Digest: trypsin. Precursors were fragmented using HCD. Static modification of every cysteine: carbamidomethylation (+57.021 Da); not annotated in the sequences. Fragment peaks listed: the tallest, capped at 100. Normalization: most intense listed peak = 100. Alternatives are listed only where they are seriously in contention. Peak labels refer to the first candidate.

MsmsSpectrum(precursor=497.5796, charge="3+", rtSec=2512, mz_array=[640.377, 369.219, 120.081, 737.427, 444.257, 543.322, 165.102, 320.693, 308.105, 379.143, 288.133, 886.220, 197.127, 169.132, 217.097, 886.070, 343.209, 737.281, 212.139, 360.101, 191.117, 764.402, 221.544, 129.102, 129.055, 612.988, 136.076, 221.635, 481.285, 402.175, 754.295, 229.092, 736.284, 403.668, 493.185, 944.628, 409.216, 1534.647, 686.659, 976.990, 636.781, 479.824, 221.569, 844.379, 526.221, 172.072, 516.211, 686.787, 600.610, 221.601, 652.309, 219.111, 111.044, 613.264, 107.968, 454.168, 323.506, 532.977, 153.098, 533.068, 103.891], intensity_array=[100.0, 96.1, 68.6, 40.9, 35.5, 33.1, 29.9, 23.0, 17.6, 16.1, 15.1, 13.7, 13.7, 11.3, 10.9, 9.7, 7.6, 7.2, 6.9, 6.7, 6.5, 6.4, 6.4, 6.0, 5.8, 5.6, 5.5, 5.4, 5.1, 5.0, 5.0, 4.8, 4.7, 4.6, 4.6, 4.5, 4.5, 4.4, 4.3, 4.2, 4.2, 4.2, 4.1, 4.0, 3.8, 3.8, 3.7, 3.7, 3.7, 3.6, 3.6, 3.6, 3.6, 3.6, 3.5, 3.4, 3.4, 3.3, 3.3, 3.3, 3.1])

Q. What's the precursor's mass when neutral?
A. 1489.717 Da; that is (m/z − 1.00728) times 3.

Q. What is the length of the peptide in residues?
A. A total of 14 residues.

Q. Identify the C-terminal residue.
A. Arginine (R).

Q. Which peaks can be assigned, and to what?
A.
ion	m/z
immonium F	120.081
int(PV-CO)	169.132
int(GN)	172.072
int(AF-CO)	191.117
int(PV)	197.127
int(AF)	219.111
int(GGN)	229.092
b2+	308.105
y6++	320.693
y3+	343.209
y7++	369.219
b3+	379.143
y4+	444.257
y5+	543.322
y6+	640.377
b7-H2O+	736.284
y7+	737.427
b7+	754.295

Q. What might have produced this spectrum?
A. FCAFGGNPPVTGPR[Methyl] 99%

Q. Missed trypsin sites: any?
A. No, none.